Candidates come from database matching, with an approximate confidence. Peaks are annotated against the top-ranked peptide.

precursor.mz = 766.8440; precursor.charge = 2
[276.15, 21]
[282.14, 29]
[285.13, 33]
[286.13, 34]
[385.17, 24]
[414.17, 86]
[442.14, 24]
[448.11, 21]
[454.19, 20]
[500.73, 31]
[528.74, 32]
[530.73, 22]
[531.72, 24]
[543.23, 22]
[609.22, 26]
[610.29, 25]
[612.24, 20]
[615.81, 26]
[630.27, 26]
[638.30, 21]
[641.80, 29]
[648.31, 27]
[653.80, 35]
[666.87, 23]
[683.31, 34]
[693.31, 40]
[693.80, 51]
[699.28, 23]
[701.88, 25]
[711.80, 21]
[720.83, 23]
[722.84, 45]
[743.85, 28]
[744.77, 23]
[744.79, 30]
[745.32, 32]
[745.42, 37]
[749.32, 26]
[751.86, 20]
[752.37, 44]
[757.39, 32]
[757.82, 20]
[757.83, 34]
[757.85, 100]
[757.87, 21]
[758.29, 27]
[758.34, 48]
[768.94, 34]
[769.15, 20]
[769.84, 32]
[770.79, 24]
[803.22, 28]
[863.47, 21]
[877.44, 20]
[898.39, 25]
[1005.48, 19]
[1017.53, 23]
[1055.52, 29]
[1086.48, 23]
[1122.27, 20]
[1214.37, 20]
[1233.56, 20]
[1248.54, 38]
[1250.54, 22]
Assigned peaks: none
Shortlist: no confident match
Measured neutral mass: 1531.673 Da

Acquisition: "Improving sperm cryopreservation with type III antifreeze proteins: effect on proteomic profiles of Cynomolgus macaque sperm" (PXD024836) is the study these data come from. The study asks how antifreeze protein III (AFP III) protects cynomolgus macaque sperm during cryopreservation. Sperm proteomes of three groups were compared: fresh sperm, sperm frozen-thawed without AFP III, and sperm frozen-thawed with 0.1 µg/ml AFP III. Washed sperm were sonicated in lysis buffer, and protein was quantified by BCA and digested with trypsin. Peptides were separated on a 25 cm C18 column with a nanoElute UHPLC and analysed label-free on a timsTOF Pro in PASEF mode. Conditions of this sample: organism: Macaca fascicularis; material: sperm. Digestion protease: trypsin. Instrument used: timsTOF Pro.